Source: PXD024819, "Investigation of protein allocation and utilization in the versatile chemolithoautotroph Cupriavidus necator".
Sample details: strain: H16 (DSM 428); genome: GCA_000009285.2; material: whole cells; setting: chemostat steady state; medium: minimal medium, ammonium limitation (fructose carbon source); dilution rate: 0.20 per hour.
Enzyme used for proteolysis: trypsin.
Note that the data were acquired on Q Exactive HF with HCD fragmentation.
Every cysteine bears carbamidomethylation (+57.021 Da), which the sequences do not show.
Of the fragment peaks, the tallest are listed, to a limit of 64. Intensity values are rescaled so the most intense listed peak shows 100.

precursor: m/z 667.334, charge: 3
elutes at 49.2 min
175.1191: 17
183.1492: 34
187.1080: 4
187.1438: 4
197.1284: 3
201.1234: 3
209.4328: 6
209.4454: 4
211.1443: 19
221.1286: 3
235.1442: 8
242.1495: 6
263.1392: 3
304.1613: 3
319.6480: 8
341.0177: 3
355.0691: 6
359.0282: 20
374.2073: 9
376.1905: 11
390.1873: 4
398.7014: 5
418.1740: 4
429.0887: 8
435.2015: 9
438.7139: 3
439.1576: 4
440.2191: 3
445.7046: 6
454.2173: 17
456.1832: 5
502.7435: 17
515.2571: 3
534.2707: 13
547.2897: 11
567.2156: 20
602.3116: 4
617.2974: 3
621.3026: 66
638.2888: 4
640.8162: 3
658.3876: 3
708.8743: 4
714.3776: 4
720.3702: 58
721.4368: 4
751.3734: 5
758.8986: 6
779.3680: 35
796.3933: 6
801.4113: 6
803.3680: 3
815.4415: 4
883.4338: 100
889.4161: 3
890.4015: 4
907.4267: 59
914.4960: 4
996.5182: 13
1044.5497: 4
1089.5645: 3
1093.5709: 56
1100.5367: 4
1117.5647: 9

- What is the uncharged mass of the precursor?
  1998.980 Da [(m/z − 1.00728) × 3].

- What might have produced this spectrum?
  1. ADDHQVLQPLYVSVMER (0.99)

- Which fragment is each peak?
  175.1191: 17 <y1>
183.1492: 34 <int PL-28>
187.1080: 4 <int VS>
187.1438: 4 <n/a>
197.1284: 3 <n/a>
201.1234: 3 <n/a>
209.4328: 6 <n/a>
209.4454: 4 <n/a>
211.1443: 19 <int PL>
221.1286: 3 <n/a>
235.1442: 8 <int YV-28>
242.1495: 6 <int LQ>
263.1392: 3 <int YV>
304.1613: 3 <y2>
319.6480: 8 <n/a>
341.0177: 3 <n/a>
355.0691: 6 <n/a>
359.0282: 20 <n/a>
374.2073: 9 <int PLY>
376.1905: 11 <n/a>
390.1873: 4 <b7^2+>
398.7014: 5 <n/a>
418.1740: 4 <y3-17>
429.0887: 8 <n/a>
435.2015: 9 <y3>
438.7139: 3 <n/a>
439.1576: 4 <b4>
440.2191: 3 <n/a>
445.7046: 6 <b8-17^2+>
454.2173: 17 <b8^2+>
456.1832: 5 <n/a>
502.7435: 17 <b9^2+>
515.2571: 3 <n/a>
534.2707: 13 <y4>
547.2897: 11 <y9^2+>
567.2156: 20 <b5>
602.3116: 4 <y10-18^2+>
617.2974: 3 <n/a>
621.3026: 66 <y5>
638.2888: 4 <n/a>
640.8162: 3 <b11^2+>
658.3876: 3 <n/a>
708.8743: 4 <y12-17^2+>
714.3776: 4 <n/a>
720.3702: 58 <y6>
721.4368: 4 <n/a>
751.3734: 5 <a7>
758.8986: 6 <n/a>
779.3680: 35 <b7>
796.3933: 6 <n/a>
801.4113: 6 <n/a>
803.3680: 3 <n/a>
815.4415: 4 <n/a>
883.4338: 100 <y7>
889.4161: 3 <b8-18>
890.4015: 4 <b8-17>
907.4267: 59 <b8>
914.4960: 4 <n/a>
996.5182: 13 <y8>
1044.5497: 4 <n/a>
1089.5645: 3 <a10>
1093.5709: 56 <y9>
1100.5367: 4 <b10-17>
1117.5647: 9 <b10>

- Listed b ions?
  b4, b5, b7, b8, b9, b10 and b11.